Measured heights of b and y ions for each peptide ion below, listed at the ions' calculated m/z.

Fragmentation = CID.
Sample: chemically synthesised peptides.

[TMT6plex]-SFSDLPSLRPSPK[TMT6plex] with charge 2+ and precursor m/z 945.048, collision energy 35
317.202 3 b1
376.276 9 y1
464.271 4 b2
473.328 13 y2
551.303 6 b3
555.845 8 y8^2
560.361 2 y3
612.387 68 y9^2
616.845 2 b9^2
657.413 20 y4
665.372 6 b10^2
666.330 100 b4
669.901 3 y10^2
708.888 1 b11^2
713.417 2 y11^2
757.414 2 b12^2
779.414 20 b5
786.951 2 y12^2
813.514 6 y5
876.466 1 b6
926.598 9 y6
963.498 2 b7
1013.630 5 y7
1076.583 4 b8
1110.683 35 y8
1223.767 74 y9
1232.684 9 b9
1338.794 3 y10
1416.768 3 b11
1425.826 5 y11
1513.821 1 b12
1572.895 4 y12

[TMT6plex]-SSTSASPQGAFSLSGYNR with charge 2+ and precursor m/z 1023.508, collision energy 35
317.202 6 b1
404.234 5 b2
452.225 1 y3
505.282 20 b3
509.247 5 y4
592.314 21 b4
596.279 10 y5
648.820 1 y12^2
663.351 45 b5
692.336 3 y13^2
709.363 8 y6
750.383 74 b6
796.395 22 y7
821.895 1 y16^2
847.436 3 b7
943.463 14 y8
975.494 15 b8
1014.500 38 y9
1032.516 8 b9
1071.522 27 y10
1103.553 23 b10
1199.580 2 y11
1250.621 12 b11
1296.633 100 y12
1337.653 14 b12
1383.665 53 y13
1450.738 9 b13
1454.702 18 y14
1537.770 5 b14
1541.734 14 y15
1642.782 11 y16
1729.814 10 y17
1871.897 5 b17

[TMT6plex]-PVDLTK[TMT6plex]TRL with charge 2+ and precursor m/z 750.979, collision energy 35
389.251 3 y3
424.282 7 y5^2
426.291 9 b2
480.824 22 y6^2
538.337 3 y7^2
541.318 100 b3
556.858 7 b6^2
587.871 3 y8^2
607.381 6 b7^2
654.402 9 b4
685.432 78 b8^2
755.450 1 b5
847.556 15 y5
960.640 88 y6
1075.667 12 y7
1112.708 1 b6
1174.736 4 y8
1213.756 3 b7

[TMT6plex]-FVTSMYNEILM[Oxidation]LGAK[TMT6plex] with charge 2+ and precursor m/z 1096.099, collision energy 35
376.276 36 y1
377.239 34 b1
447.313 16 y2
476.307 41 b2
504.334 70 y3
577.355 34 b3
617.418 52 y4
664.387 40 b4
764.454 26 y5
795.427 53 b5
877.538 36 y6
907.983 1 y14^2
958.491 58 b6
990.622 25 y7
1072.533 23 b7
1119.665 12 y8
1201.576 93 b8
1233.707 32 y9
1314.660 100 b9
1396.771 32 y10
1427.744 78 b10
1527.811 15 y11
1574.780 23 b11
1614.843 22 y12
1687.864 22 b12
1715.891 25 y13
1744.885 7 b13
1814.959 12 y14
1815.922 23 b14

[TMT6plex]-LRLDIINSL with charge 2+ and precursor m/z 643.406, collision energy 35
219.134 4 y2
333.177 3 y3
343.254 3 b1
364.237 88 b4^2
420.779 21 b5^2
446.261 2 y4
477.321 26 b6^2
499.355 4 b2
534.342 100 b7^2
559.345 3 y5
577.858 47 b8^2
612.439 3 b3
727.466 30 b4
840.550 17 b5
943.557 3 y8
953.635 29 b6
1067.677 15 b7
1154.709 1 b8